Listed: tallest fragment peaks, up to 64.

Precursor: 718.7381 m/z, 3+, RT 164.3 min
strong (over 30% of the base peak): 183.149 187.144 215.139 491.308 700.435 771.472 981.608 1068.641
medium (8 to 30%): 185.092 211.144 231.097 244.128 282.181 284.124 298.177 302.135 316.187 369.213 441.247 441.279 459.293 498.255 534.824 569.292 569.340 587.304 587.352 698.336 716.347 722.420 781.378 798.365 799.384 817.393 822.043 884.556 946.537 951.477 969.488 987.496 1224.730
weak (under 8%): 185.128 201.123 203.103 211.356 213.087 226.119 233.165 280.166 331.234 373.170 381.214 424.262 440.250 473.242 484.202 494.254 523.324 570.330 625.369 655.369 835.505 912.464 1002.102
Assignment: TLTEAAETIGVSPLALQQALK (prob. 98%)
Mods: none
Precursor error: -0.9 ppm
Explained intensity: 83%
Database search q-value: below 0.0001
Protein's organism: Chlorobaculum tepidum
Neutral mass: 2153.192 Da
Explained peaks: y9 (981.61), a2 (187.14), y7 (771.47), y10 (1068.64), b2 (215.14), int PL-CO (183.15), y6 (700.44), y9²⁺ (491.31), y8 (884.56), b8-H2O (799.38), y12 (1224.73), y5 (587.35), int PLA (282.18), int TEA (302.14), int PL (211.14), y10²⁺ (534.82), y4 (459.29), b8 (817.39), b6-H2O (569.29), int SPLA (369.21), b7-H2O (698.34), int GVS (244.13), int SP (185.09), b10-H2O (969.49), b6 (587.30), int TE (231.10), b7 (716.35), b5-H2O (498.26), y4-H2O (441.28), int TEA-H2O (284.12), int ALQQ (441.25), b3-H2O (298.18), b10 (987.50), b3 (316.19), int PLALQ (523.32), int TE-H2O (213.09), y5-NH3 (570.33), b9-H2O (912.46), y3 (331.23), int TE-CO (203.10), int LA (185.13), int GVS-H2O (226.12), int TEAA (373.17)

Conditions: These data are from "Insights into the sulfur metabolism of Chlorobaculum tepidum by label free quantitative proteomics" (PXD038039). The sample comes from Chlorobaculum tepidum TLS. Protease for the digest: trypsin. Fragmentation technique: HCD.